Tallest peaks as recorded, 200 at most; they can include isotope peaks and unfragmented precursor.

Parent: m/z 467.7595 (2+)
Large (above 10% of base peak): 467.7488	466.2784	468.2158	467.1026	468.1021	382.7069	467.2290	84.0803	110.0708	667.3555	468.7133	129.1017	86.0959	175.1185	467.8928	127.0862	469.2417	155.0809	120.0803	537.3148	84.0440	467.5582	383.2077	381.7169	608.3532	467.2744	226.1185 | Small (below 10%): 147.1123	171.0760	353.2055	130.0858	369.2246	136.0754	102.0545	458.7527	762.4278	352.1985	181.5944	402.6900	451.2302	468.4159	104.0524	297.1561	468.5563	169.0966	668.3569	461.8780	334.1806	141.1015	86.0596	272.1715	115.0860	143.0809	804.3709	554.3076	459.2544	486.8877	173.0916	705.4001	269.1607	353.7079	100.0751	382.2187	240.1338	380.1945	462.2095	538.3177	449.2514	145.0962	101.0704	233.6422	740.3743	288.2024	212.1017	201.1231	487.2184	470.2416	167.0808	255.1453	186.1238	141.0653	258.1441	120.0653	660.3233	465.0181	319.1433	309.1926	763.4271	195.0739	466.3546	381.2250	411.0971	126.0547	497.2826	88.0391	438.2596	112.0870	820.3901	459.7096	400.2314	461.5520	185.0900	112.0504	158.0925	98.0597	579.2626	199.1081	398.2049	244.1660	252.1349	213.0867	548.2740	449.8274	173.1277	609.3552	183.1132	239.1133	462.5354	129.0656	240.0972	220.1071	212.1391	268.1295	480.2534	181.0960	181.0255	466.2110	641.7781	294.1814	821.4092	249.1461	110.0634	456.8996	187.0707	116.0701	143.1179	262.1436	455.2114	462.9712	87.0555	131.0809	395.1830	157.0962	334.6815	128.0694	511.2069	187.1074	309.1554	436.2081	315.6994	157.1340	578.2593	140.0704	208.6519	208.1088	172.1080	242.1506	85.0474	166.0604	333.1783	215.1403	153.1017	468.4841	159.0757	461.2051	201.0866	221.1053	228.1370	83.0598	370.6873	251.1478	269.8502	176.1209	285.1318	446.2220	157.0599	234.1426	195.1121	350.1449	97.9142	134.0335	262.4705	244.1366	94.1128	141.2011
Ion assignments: 175.1185 y(1) +R, 272.1715 y(2) +P, 369.2246 y(3) +P, 537.3148 y(5) +AP, 269.1607 y(5)++, 608.3532 y(6) +A, 705.4001 y(7) +P, 353.2055 y(7)++, 762.4278 y(8) +G, 381.7169 y(8)++, 173.0916 b(2) +AT, 398.2049 b(5) +GPA, 158.0925 y(1)-NH3, 255.1453 y(2)-NH3, 352.1985 y(3)-NH3, 449.2514 y(4)-NH3, 155.0809 b(2)-H2O, 212.1017 b(3)-H2O, 309.1554 b(4)-H2O, 380.1945 b(5)-H2O, 451.2302 b(6)-H2O, 145.0962 a(2), 458.7527 p-H2O++, 226.1185 int. GPA, 240.1338 int. PAA, 297.1561 int. GPAA, 112.0870 imm(R-NH3), 176.1209 y(1) M+1, 353.7079 y(7)++ M+1, 382.2187 y(8)++ M+1, 459.2544 p-H2O++ M+1, 538.3177 y(5) M+1, 609.3552 y(6) M+1, 763.4271 y(8) M+1
Peptide: ATGPAAPPPR
Confidence: 0.99
Chemical formula: C41H67N13O12
Mass error: +1.3 ppm
Cleavages seen: 7 of 9
Protein match: Synemin (SYNM, O15061)
Position in protein: 170-179
Protein's organism: Homo sapiens

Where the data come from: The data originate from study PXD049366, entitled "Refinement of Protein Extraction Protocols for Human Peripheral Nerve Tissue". The sample is from Homo sapiens. Experimental condition: material: sural nerve tissue, fresh frozen; extract: RIPA buffer then 8 M urea, Bullet Blender; dose: 10000 µg tissue. The peptides result from digestion with trypsin. Peptides were fragmented with HCD and the spectra were recorded on Orbitrap Eclipse.